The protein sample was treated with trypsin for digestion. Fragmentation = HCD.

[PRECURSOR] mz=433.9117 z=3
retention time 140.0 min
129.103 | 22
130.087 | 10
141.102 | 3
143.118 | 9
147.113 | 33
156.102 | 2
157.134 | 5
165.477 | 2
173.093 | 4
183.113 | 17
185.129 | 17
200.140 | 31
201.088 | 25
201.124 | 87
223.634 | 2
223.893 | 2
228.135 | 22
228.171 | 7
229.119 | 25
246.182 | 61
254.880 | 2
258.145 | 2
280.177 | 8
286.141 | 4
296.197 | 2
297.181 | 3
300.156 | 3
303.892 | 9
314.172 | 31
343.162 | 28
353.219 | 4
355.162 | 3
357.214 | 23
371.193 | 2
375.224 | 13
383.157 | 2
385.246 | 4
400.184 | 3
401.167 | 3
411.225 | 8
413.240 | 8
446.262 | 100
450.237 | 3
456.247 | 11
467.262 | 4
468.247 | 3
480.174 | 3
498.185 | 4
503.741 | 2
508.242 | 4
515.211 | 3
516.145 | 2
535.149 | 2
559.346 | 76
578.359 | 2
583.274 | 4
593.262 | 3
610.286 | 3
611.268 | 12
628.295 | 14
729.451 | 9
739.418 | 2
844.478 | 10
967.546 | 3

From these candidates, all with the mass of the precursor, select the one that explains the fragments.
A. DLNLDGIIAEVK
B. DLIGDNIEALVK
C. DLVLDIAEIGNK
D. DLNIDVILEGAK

The peptide is DLNLDGIIAEVK (A).

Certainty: almost certain, 99%
Assignments:
mz,ion
129.103,y1-H2O
130.087,y1-NH3
147.113,y1
157.134,int IA-CO
173.093,int AE-CO
185.129,int IA
200.140,int LN-CO
201.088,int AE
201.124,a2
223.634,y4^2
228.135,int LN
228.171,y2-H2O
229.119,b2
246.182,y2
280.177,y5^2
286.141,int LDG
300.156,int AEV
314.172,int IAE
343.162,b3
357.214,y3-H2O
375.224,y3
400.184,int NLDG
413.240,int IAEV
446.262,y4
456.247,b4
559.346,y5
610.286,b6-H2O
611.268,b6-NH3
628.295,b6
729.451,y7
844.478,y8